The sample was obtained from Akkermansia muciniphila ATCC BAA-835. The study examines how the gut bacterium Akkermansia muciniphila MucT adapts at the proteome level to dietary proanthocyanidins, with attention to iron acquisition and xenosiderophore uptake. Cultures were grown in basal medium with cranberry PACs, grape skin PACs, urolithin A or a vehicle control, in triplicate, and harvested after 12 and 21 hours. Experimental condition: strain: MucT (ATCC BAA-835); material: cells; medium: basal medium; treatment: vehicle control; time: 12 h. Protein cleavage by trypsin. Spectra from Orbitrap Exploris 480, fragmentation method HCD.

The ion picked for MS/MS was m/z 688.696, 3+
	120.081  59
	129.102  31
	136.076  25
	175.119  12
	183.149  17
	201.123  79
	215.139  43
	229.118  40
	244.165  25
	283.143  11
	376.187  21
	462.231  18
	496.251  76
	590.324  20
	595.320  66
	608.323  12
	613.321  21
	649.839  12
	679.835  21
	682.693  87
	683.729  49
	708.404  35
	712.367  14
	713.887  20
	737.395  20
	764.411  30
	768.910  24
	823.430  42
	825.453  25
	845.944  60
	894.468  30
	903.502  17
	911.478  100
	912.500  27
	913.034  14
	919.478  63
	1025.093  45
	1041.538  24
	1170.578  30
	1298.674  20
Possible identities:
1. ELGDLLNRSESLFKEASR | probable
Chemical formula: C88H146N26O31; Intensity explained: 25%; Bonds covered: 7 of 17; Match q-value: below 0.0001; Taxon: Akkermansia muciniphila; Order not shown by the fragments: E1-D4, N7-L12, E15-S17
Peak assignments: 120.081 [imm F], 175.119 [y_1], 215.139 [a_2], 462.231 [y_4], 590.324 [y_5], 682.693 [precursor-H2O+++], 712.367 [y_12++], 737.395 [y_6], 768.910 [y_13++], 825.453 [y_14++], 894.468 [b_8-NH3]
Probable co-eluting peptide: DLFYTKKEFADLVSYAR/3 at m/z 689.36, with 229.118 [b_2], 376.187 [b_3], 496.251 [y_4], 595.320 [y_5], 708.404 [y_6], 823.430 [y_7], 1041.538 [y_9], 1170.578 [y_10], 1298.674 [y_11]